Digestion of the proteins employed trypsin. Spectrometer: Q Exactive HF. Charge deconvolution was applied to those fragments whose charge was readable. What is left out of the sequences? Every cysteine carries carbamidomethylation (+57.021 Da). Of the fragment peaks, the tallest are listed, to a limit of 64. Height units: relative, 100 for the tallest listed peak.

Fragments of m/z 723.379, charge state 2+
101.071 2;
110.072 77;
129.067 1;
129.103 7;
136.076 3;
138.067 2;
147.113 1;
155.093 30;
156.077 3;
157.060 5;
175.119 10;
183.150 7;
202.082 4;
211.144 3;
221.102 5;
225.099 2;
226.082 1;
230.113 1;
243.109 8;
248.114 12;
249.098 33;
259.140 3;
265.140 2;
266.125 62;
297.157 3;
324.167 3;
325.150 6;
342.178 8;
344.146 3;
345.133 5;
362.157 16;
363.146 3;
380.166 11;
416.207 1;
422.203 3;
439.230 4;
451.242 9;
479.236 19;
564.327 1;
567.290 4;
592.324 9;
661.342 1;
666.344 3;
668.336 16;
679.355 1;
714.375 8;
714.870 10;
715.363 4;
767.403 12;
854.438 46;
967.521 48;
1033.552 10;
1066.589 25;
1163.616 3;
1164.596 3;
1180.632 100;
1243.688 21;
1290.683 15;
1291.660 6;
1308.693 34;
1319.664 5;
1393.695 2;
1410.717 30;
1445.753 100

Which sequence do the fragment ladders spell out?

The precursor at m/z 723.379, charge 2+, has a neutral mass of 1444.743 Da.

y series | from C-terminus | start H2O + H+ (19.018):
y1 175.119: +156.101 = R
y3 439.230: +264.111 = a gap that could be T + Y
y4 567.290: +128.060 = Q
y5 668.336: +101.046 = T
y6 767.403: +99.067 = V
y7 854.438: +87.035 = S
y8 967.521: +113.083 = L/I
y9 1066.589: +99.068 = V
y10 1180.632: +114.043 = N
y11 1308.693: +128.061 = Q
Subtracting the last y ion from MH+: 137.06 = H

b ladder, starting at 1.007 for a proton, read from the N-terminus:
b2 266.125: +265.118 = a gap that could be H + Q
b3 380.166: +114.041 = N
b4 479.236: +99.070 = V
b5 592.324: +113.088 = L/I
b6 679.355: +87.031 = S

The steps fix HQNVLSVTQ<gap 264.111>R, where a mass stands for residues that they leave open. Leu and Ile weigh the same, so both are written L.

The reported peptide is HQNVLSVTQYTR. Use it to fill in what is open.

YT weighs 264.111, for the gap of 264.111.
The whole peptide comes to 1444.742 Da, against 1444.743 measured.

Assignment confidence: 99%
Peak labels:
* 175.119 = y1
* 439.230 = y3
* 567.290 = y4
* 668.336 = y5
* 767.403 = y6
* 854.438 = y7
* 967.521 = y8
* 1066.589 = y9
* 1180.632 = y10
* 1308.693 = y11
* 266.125 = b2
* 380.166 = b3
* 479.236 = b4
* 592.324 = b5
* 679.355 = b6
* 259.140 = y2-NH3
* 422.203 = y3-NH3
* 1163.616 = y10-NH3
* 1290.683 = y11-H2O
* 1291.660 = y11-NH3
* 248.114 = b2-H2O
* 249.098 = b2-NH3
* 362.157 = b3-H2O
* 661.342 = b6-H2O
* 451.242 = a4
* 564.327 = a5
* 714.375 = precursor-H2O++
* 714.870 = precursor-NH3++
* 1445.753 = precursor
* 230.113 = internal-TQ
* 243.109 = internal-QN
* 342.178 = internal-QNV
* 101.071 = Q immonium
* 110.072 = H immonium
* 136.076 = Y immonium